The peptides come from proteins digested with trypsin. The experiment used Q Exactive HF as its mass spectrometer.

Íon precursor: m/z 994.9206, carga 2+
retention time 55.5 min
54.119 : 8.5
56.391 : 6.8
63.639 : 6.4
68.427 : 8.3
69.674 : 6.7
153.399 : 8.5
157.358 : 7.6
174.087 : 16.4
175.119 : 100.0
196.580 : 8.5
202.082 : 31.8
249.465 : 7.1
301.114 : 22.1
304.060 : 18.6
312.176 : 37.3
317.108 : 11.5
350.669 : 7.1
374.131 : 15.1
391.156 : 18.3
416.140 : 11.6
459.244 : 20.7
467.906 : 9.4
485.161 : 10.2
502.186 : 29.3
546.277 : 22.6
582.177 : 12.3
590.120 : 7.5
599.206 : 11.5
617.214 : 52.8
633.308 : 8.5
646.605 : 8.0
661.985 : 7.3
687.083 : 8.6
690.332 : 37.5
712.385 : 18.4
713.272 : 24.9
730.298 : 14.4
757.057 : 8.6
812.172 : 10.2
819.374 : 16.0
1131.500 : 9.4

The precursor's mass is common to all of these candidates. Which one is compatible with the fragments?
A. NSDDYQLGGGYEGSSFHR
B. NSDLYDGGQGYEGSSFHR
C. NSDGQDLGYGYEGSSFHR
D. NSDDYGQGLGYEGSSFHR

Candidate C. Matches (b and y ions) = 9 for A, 9 for B, 13 for C and 9 for D.

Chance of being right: 99%
Annotated peaks: [(175.119, "y1"), (312.176, "y2"), (459.244, "y3"), (546.277, "y4"), (633.308, "y5"), (690.332, "y6"), (819.374, "y7"), (202.082, "b2"), (317.108, "b3"), (374.131, "b4"), (502.186, "b5"), (617.214, "b6"), (730.298, "b7"), (485.161, "b5-NH3"), (599.206, "b6-H2O"), (713.272, "b7-NH3"), (174.087, "a2"), (301.114, "DGQ internal"), (416.140, "DGQD internal")]